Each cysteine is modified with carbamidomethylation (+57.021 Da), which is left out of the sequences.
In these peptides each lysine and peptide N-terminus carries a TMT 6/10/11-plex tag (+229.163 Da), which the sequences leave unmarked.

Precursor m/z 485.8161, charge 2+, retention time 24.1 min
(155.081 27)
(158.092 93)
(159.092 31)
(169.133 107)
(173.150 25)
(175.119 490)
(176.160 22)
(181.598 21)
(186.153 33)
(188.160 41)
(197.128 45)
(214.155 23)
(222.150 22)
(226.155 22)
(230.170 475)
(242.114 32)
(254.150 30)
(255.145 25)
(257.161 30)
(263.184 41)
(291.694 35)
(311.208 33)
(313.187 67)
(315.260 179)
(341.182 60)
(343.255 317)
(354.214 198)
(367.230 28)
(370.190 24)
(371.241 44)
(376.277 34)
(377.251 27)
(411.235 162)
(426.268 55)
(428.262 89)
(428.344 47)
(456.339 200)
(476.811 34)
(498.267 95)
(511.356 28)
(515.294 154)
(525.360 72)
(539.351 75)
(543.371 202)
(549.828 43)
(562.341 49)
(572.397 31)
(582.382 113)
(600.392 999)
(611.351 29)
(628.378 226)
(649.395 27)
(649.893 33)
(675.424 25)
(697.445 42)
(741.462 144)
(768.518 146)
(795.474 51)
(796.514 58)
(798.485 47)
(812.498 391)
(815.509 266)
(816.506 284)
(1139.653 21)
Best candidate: LISGPVR (99%)
Mods: only the fixed ones
Calculated monoisotopic mass: 969.6174 Da
Precursor mass error: +0.2 ppm
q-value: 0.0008
Protein: Intersectin-1 (Itsn1, Q9WVE9)
Residues: 960-966
Neutral mass: 969.618 Da
Assigned peaks: 175.119 is y1, 371.241 is y3, 428.262 is y4, 515.294 is y5, 628.378 is y6, 343.255 is b1, 456.339 is b2, 543.371 is b3, 600.392 is b4, 697.445 is b5, 796.514 is b6, 158.092 is y1-NH3, 257.161 is y2-NH3, 354.214 is y3-NH3, 411.235 is y4-NH3, 498.267 is y5-NH3, 611.351 is y6-NH3, 525.360 is b3-H2O, 582.382 is b4-H2O, 315.260 is a1, 428.344 is a2, 572.397 is a4, 768.518 is a6, 476.811 is precursor-H2O(2+), 155.081 is internal-GP, 169.133 is internal-PV-CO, 197.128 is internal-PV, 242.114 is internal-SGP, 254.150 is internal-GPV, 341.182 is internal-SGPV, 230.170 is whole tag

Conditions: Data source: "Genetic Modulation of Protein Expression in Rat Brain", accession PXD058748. Source species: Rattus norvegicus. Experimental condition: material: whole brain. Digestion: trypsin. Peptides were fragmented with HCD and the spectra were recorded on Orbitrap Fusion.